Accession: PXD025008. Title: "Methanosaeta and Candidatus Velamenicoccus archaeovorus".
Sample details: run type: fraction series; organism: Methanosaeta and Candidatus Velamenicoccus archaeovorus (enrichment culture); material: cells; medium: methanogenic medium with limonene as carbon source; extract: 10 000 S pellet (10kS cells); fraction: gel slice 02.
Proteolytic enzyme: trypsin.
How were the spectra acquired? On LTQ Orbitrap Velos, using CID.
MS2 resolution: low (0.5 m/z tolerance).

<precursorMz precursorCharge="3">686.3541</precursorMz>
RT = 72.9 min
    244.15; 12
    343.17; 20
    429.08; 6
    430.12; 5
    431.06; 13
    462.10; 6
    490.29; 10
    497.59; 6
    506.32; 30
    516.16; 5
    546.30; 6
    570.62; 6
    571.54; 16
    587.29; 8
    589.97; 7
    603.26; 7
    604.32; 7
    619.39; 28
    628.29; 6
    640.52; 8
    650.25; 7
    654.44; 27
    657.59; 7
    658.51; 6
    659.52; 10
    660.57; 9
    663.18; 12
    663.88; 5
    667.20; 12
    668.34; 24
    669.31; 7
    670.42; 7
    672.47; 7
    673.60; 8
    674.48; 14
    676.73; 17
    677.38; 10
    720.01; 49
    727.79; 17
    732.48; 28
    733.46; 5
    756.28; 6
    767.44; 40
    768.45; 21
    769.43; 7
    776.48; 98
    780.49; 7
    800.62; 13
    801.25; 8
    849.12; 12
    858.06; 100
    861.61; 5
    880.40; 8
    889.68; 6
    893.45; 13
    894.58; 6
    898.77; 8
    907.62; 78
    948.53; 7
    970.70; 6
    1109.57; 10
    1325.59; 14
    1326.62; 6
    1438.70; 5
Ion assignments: y2 at 244.15, y3 at 343.17, y4 at 506.32, b10-H2O++ at 546.30, b11-H2O++ at 589.97, y5 at 619.39, b12-H2O++ at 654.44, b12++ at 663.18, b13++ at 720.01, y6 at 732.48, y6 isotope at 733.46, b14-H2O++ at 767.44, b14++ at 776.48, b7 at 780.49, b15-H2O++ at 849.12, b15++ at 858.06, y7 at 861.61, b8 at 893.45, b8 isotope at 894.58, b16++ at 907.62, y8 at 948.53, b10 at 1109.57, b12 at 1325.59, b12 isotope at 1326.62, b13 at 1438.70
Proposed peptides:
1. YPAFAETLTDSELLYVPK (prob. 0.99)
Formula: C97H145N19O30 | Calculated mass: 2056.0405 Da | Precursor mass error: -0.0 ppm | Share of listed intensity explained: 64% | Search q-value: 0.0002 | Residues whose order the peaks leave open: Y1-T7, T9-D10, P17-K18